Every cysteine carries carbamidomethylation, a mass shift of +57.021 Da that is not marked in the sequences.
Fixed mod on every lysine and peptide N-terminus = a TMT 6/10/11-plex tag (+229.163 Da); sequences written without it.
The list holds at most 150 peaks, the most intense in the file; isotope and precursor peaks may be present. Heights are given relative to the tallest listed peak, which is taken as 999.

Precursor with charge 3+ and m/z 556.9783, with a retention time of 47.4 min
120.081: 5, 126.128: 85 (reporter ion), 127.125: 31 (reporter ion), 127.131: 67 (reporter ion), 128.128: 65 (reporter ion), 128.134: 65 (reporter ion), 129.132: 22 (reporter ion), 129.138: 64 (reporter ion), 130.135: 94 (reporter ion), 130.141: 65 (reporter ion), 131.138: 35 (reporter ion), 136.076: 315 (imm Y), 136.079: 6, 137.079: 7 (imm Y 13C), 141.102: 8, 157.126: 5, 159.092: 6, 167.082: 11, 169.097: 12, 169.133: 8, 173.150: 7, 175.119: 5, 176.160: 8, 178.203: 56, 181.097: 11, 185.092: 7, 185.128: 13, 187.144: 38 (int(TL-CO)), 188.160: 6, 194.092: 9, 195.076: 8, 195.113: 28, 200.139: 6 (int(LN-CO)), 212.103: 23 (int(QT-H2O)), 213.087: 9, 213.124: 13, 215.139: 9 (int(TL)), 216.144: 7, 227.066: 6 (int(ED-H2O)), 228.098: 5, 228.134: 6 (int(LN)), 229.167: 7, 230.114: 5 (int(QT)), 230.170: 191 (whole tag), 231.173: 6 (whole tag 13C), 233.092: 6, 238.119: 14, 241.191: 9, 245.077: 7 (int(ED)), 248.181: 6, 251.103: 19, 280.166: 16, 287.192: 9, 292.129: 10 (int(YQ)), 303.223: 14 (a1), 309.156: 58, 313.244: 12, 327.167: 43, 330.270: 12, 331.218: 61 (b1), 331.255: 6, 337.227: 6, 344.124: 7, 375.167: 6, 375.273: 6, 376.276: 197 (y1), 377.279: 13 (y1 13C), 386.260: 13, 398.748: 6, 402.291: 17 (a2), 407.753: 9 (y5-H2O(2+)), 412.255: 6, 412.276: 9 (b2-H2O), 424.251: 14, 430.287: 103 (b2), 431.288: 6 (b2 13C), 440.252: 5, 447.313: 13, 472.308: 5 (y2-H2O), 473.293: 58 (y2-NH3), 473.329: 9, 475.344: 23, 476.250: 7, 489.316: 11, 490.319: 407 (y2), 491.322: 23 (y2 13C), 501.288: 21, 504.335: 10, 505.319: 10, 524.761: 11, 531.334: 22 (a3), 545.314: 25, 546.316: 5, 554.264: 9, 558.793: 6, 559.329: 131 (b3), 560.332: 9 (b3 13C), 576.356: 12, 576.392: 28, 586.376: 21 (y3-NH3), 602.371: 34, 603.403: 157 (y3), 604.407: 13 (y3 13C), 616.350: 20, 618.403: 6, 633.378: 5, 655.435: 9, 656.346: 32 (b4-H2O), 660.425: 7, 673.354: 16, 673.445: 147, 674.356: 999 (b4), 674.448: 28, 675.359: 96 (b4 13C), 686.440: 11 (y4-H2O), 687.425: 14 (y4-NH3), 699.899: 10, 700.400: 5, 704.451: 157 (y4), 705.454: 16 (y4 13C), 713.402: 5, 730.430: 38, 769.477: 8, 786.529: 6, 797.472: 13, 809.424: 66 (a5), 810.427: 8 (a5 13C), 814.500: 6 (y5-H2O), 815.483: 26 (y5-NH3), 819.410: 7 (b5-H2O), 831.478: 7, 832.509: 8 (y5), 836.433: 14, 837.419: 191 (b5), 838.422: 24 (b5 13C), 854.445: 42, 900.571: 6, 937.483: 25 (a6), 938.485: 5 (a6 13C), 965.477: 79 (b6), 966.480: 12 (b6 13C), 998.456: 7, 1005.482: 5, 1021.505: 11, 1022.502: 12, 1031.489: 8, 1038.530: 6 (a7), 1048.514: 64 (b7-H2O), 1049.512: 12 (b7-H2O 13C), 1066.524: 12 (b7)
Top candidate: TVEDYQTLNK
Match probability: 0.99
Modified residues: only the fixed ones
Elemental formula: C68[13C]8H123N15[15N]2O24
Theoretical neutral mass: 1667.9136 Da
Mass error: -0.3 ppm
Stretches of unproven order: none

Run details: The sample under study is from Mus musculus. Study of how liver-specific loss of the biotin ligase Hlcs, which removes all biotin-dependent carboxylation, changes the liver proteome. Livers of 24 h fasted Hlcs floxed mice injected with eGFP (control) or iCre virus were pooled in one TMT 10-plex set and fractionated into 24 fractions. Experimental condition: run type: fraction series; material: liver; genotype: Hlcs floxed; time: 24 h fasted; tmt mix: eGFP-injected control and iCre-injected Hlcs liver knockout; fraction: 13. The digest was prepared with trypsin. Peptides were fragmented with HCD and the spectra were recorded on Orbitrap Fusion Lumos.